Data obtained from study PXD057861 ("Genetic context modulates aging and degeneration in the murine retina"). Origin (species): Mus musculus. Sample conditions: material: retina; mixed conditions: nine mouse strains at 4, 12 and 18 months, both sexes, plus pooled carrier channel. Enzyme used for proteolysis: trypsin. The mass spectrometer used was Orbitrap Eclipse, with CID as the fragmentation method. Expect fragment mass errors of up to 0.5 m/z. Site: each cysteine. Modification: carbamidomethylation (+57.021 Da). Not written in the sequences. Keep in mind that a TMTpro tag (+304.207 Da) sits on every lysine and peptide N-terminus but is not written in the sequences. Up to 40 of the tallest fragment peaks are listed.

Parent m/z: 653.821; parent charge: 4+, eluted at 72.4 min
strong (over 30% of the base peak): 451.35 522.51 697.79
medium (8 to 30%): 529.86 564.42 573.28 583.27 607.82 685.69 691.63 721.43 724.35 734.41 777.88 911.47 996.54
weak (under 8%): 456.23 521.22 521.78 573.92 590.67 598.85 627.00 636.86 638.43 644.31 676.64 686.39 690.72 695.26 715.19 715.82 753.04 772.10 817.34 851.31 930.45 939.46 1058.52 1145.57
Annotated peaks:
y1 +K 451.35
y2 +A 522.51
y8(2+) 583.27
y11(2+) +SSQ 734.41
y12(2+) +S 777.88
b3 +FQD 695.26
b5 +SE 911.47
b6 +F 1058.52
b6(2+) 529.86
b7 +S 1145.57
b7(2+) 573.28
b10(2+) +SSQ 724.35
b11(2+) +G 753.04
b12(2+) +E 817.34
b14(2+) +DE 939.46
b15(2+) +N 996.54
b14-18(2+) 930.45
Candidate: FQDSEFSSSQGEDENVAK
P(correct): 90%
Other contenders: none
Modified residues: only the fixed ones
Elemental formula: C99[13C]14H172N24[15N]4O42
Monoisotopic mass: 2611.2535 Da
Intensity explained: 57%
Bonds covered: 11 of 17
Protein: Soluble lamin-associated protein of 75 kDa (Fam169a, Q5XG69)
Position in protein: 340-357
Order not shown by the fragments: F1-D3, S4-E5, S8-Q10, D13-E14